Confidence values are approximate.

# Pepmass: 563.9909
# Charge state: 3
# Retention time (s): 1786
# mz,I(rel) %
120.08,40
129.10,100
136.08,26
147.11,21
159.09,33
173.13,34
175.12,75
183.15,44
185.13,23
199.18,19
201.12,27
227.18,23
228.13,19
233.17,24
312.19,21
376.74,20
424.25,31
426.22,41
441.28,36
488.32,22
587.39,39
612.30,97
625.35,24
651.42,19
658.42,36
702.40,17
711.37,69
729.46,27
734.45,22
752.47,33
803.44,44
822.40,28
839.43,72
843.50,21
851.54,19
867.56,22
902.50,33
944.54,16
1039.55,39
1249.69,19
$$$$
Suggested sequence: KLAQPITVQVWNHR
Conf.: 99%
Theoretical neutral mass: 1688.9475 Da | Error: +2.0 ppm | Explained intensity: 57% | Organism: Mus musculus | Precursor neutral mass: 1688.951 Da | Residues the ladder does not order: K1-Q4, P5-I6, N12-H13
Explained peaks: y4 612.30, y1 175.12, y6 839.43, y5 711.37, y3 426.22, y8 1039.55, b4 441.28, internal-TV-CO 173.13, imm W 159.09, b7 752.47, b4-NH3 424.25, y6-NH3 822.40, internal-TV 201.12, y10(2+) 625.35, internal-LA 185.13, b7-H2O 734.45, b7(2+) 376.74, b6 651.42, internal-VQ 228.13, b8 851.54, y10 1249.69

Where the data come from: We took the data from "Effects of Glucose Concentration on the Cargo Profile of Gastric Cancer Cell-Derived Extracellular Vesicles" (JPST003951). The sample material stems from Mus musculus. The study asks how glucose availability shapes the cargo of extracellular vesicles released by gastric cancer cells. GAN-KP mouse gastric cancer cells were cultured in normal glucose, high glucose or long-term high glucose (a model of chronic diabetes), and EVs from the conditioned media were profiled by proteomics and transcriptomics. The protease used was trypsin. Run on Q Exactive.